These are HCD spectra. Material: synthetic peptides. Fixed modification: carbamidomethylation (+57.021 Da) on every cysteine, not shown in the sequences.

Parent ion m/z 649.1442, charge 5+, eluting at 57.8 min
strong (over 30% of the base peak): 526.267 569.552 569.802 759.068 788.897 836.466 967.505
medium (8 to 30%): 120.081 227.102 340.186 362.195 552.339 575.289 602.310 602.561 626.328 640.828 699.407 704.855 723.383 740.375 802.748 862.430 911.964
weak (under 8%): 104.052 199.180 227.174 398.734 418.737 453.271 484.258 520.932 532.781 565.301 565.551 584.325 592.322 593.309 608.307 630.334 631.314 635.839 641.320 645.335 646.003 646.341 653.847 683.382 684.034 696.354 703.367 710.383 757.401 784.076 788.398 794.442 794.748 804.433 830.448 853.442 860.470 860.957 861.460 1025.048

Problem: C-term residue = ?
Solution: R, arginine.

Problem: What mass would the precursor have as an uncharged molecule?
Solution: With 1.00728 as the proton mass, (m/z − 1.00728) × 5 = 3240.685 Da.

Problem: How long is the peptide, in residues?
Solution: Peptide length = 27 residues.

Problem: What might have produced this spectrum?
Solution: HFLLDPLMPELLVFPAQTDLHEHPLYR [very strong, 99%]

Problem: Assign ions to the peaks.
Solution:
104.052,M immonium
120.081,F immonium
199.180,internal LL-CO
227.102,internal PE
227.174,internal LL
340.186,internal PEL
362.195,b6 2+
418.737,b7 2+
453.271,internal PELL
484.258,b8 2+
526.267,y13 3+
532.781,b9 2+
552.339,internal PELLV
575.289,y14 3+
592.322,y25 5+
608.307,y15 3+
626.328,b5
640.828,y10 2+
646.003,y16 3+
646.341,y16 3+ isotope
653.847,b11 2+
699.407,internal PELLVF
704.855,y11 2+
710.383,b12 2+
723.383,b6
740.375,y12 2+
759.068,y19 3+
788.897,y13 2+
802.748,y20 3+
836.466,b7
862.430,y14 2+
911.964,y15 2+
967.505,b8
1025.048,y17 2+